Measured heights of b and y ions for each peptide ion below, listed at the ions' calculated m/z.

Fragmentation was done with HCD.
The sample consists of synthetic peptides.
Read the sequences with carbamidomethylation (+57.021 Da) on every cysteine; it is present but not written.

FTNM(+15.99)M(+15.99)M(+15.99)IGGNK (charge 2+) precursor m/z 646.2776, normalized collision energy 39
147.11 30 y1
249.12 18 b2
261.16 22 y2
318.18 24 y3
363.17 5 b3
375.20 100 y4
391.68 2 y7(2+)
465.20 3 y8(2+)
488.28 42 y5
510.20 2 b4
635.32 22 y6
782.35 12 y7
929.39 2 y8

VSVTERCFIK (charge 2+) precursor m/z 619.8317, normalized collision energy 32
147.11 73 y1
187.11 44 b2
260.20 24 y2
286.18 2 b3
362.20 2 y5(2+)
387.22 4 b4
407.27 4 y3
416.70 10 b7(2+)
477.25 16 y7(2+)
490.24 6 b8(2+)
526.78 44 y8(2+)
546.78 3 b9(2+)
567.30 6 y4
570.30 100 y9(2+)
672.37 6 b6
723.40 14 y5
832.40 17 b7
852.44 18 y6
953.49 66 y7
979.47 59 b8
1052.56 34 y8
1092.55 47 b9
1139.59 29 y9

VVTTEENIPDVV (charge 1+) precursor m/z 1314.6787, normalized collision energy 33
199.14 50 b2
217.15 14 y2
300.19 35 b3
401.24 17 b4
429.23 98 y4
530.28 41 b5
542.32 17 y5
659.32 77 b6
773.37 89 b7
886.45 100 b8

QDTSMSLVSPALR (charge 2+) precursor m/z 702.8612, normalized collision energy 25
175.12 8 y1
244.09 23 b2
345.14 13 b3
432.17 9 b4
456.29 40 y4
543.32 99 y5
563.21 9 b5
642.39 80 y6
650.24 6 b6
755.48 40 y7
763.33 7 b7
842.51 100 y8
862.40 12 b8
949.43 3 b9
973.55 26 y9
1060.58 28 y10
1161.63 34 y11
1276.66 7 y12

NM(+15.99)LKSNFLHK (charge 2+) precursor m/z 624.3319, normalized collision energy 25
147.11 26 y1
262.09 69 b2
284.17 50 y2
375.17 30 b3
397.26 7 y3
493.79 8 y8(2+)
503.26 4 b4
544.32 8 y4
551.28 100 b9(2+)
567.31 16 y9(2+)
658.37 5 y5
745.40 48 y6
851.41 8 b7
873.49 36 y7
964.49 38 b8
986.58 39 y8
1101.55 15 b9

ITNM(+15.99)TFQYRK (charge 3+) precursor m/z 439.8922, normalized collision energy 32
147.11 60 y1
215.14 23 b2
303.21 21 y2
329.18 4 b3
371.21 11 y5(2+)
421.73 11 y6(2+)
466.28 42 y3
495.25 52 y7(2+)
552.27 37 y8(2+)
586.28 3 b9(2+)
594.34 64 y4
602.79 53 y9(2+)
741.40 77 y5
842.45 100 y6
989.49 18 y7

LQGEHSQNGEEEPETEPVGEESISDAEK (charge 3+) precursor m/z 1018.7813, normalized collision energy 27
147.11 3 y1
242.15 5 b2
276.16 2 y2
299.17 1 b3
347.19 4 y3
462.22 2 y4
540.74 4 b10(2+)
549.25 15 y5
565.27 3 b5
605.26 8 b11(2+)
630.80 67 y12(2+)
652.30 3 b6
662.34 7 y6
669.78 14 b12(2+)
695.32 3 y13(2+)
718.31 4 b13(2+)
749.37 9 y7
780.36 5 b7
782.83 8 b14(2+)
833.35 10 b15(2+)
858.89 62 y16(2+)
878.41 11 y8
894.41 7 b8
897.87 14 b16(2+)
923.42 3 y17(2+)
946.40 1 b17(2+)
951.43 5 b9
987.94 1 y18(2+)
995.93 3 b18(2+)
1007.45 8 y9
1024.45 2 b19(2+)
1052.46 2 y19(2+)
1064.47 40 y10
1080.47 15 b10
1163.54 7 y11
1209.51 17 b11
1260.60 100 y12
1338.56 73 b12
1389.64 11 y13
1407.10 2 y26(2+)
1490.69 9 y14
1564.65 5 b14
1619.73 3 y15
1665.70 2 b15
1716.78 9 y16
1794.74 10 b16

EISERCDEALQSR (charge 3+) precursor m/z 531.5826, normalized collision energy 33
175.12 4 y1
195.61 1 y3(2+)
243.13 2 b2
252.15 2 y4(2+)
262.15 7 y2
287.67 1 y5(2+)
390.21 28 y3
489.72 1 y8(2+)
503.29 27 y4
567.77 10 y9(2+)
574.33 23 y5
615.31 1 b5
632.29 8 y10(2+)
675.81 100 y11(2+)
703.37 8 y6
732.35 4 y12(2+)
775.34 1 b6
818.40 2 y7
890.37 1 b7
978.43 2 y8
1019.41 1 b8
1090.45 1 b9

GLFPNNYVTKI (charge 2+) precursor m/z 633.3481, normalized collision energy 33
132.10 5 y1
171.11 23 b2
260.20 15 y2
318.18 7 b3
361.24 13 y3
460.31 9 y4
474.76 58 y8(2+)
548.30 16 y9(2+)
623.38 7 y5
737.42 9 y6
851.46 17 y7
948.51 100 y8
1095.58 13 y9